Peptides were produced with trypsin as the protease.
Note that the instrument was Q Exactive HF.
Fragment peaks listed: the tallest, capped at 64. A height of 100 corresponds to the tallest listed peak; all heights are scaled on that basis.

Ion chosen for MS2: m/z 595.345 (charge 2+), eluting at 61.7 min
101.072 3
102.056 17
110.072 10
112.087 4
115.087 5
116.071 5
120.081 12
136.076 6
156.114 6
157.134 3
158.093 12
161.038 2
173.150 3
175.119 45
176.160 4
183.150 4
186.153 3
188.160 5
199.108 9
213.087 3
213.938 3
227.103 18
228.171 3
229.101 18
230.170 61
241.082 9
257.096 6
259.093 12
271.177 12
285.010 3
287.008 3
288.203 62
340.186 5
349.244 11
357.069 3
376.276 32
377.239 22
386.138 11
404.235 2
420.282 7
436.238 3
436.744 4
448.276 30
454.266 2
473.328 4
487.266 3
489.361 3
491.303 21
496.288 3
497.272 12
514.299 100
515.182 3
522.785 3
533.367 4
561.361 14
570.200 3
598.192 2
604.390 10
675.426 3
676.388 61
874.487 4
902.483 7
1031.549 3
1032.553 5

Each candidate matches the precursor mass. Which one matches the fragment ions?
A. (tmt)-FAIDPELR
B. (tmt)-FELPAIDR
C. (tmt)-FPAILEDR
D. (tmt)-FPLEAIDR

Choice A, (tmt)-FAIDPELR. The number of matched b and y ions is 8 for A, 2 for B, 2 for C and 2 for D.

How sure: 99%
Labelled peaks:
175.119  y1
288.203  y2
514.299  y4
377.239  b1
448.276  b2
561.361  b3
676.388  b4
902.483  b6
158.093  y1-NH3
271.177  y2-NH3
496.288  y4-H2O
497.272  y4-NH3
349.244  a1
420.282  a2
533.367  a3
874.487  a6
199.108  int(PE-CO)
213.087  int(DP)
227.103  int(PE)
340.186  int(PEL)
102.056  Imm-E
112.087  Imm-R-NH3
120.081  Imm-F
230.170  intact tag